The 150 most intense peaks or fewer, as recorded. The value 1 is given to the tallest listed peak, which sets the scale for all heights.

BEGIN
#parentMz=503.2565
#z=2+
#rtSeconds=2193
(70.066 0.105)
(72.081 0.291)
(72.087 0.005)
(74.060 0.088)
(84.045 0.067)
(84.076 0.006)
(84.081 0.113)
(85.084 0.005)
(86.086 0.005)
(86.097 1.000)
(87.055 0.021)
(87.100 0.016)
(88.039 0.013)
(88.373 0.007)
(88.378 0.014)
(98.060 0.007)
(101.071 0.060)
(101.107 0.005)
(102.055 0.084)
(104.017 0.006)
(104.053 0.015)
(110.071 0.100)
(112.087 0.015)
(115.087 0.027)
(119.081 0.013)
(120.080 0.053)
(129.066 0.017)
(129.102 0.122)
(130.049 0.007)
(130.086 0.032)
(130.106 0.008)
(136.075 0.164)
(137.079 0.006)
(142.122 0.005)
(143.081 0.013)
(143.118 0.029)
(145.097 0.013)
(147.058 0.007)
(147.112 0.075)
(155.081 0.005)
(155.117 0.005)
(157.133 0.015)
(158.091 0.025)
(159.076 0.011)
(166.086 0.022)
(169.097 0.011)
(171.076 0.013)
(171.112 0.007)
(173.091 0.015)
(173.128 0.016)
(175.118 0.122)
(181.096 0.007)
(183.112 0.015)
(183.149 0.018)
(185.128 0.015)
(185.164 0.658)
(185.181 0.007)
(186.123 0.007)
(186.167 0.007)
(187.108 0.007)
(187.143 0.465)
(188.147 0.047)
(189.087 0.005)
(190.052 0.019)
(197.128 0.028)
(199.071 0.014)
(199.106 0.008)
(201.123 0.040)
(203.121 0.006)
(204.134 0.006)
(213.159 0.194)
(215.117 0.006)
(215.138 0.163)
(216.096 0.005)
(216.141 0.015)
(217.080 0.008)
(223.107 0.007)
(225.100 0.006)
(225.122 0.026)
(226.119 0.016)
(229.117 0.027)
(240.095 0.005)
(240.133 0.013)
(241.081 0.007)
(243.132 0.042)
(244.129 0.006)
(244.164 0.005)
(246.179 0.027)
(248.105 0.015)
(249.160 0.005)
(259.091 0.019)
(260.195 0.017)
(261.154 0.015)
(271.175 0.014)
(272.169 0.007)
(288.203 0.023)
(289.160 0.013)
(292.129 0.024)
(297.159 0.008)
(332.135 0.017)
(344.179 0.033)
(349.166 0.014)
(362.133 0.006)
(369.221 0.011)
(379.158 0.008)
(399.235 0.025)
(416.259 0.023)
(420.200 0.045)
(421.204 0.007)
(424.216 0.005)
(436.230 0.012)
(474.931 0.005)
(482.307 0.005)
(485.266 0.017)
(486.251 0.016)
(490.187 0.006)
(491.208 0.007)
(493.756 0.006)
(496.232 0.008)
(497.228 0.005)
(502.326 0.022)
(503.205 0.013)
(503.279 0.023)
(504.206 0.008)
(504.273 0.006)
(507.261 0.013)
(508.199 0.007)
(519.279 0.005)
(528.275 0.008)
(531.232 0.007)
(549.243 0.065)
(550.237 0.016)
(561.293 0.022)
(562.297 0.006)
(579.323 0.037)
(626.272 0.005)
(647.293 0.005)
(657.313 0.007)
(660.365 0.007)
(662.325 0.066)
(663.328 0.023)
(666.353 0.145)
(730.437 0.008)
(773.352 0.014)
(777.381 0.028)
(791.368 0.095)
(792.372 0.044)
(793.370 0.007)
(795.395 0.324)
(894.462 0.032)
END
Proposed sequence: TLEIEAC(pam)R
Conf.: 75%
Fragment assignments:
y1: 175.12
y2: 349.17
y3: 420.20
y4: 549.24
y5: 662.33
y6: 791.37
b2: 215.14
b3: 344.18
y1-NH3: 158.09
y2-NH3: 332.14
y4-H2O: 531.23
y6-H2O: 773.35
b2-H2O: 197.13
a1: 74.06
a2: 187.14
E-H2O immonium: 84.05
L/I immonium: 86.10
E immonium: 102.06
R-NH3 immonium: 112.09
L/I immonium 13C: 87.10
a2 13C: 188.15
b2 13C: 216.14
y3 13C: 421.20
y5 13C: 663.33
y6 13C: 792.37
y6 13C2: 793.37

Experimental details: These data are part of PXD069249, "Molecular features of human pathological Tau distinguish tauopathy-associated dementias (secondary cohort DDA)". Biological source: Homo sapiens. Experimental condition: material: brain tissue, Brodmann area 39; extract: sarkosyl-insoluble fraction; clinical group: progressive supranuclear palsy. The peptides come from proteins digested with trypsin. Instrument: Q Exactive HF, HCD.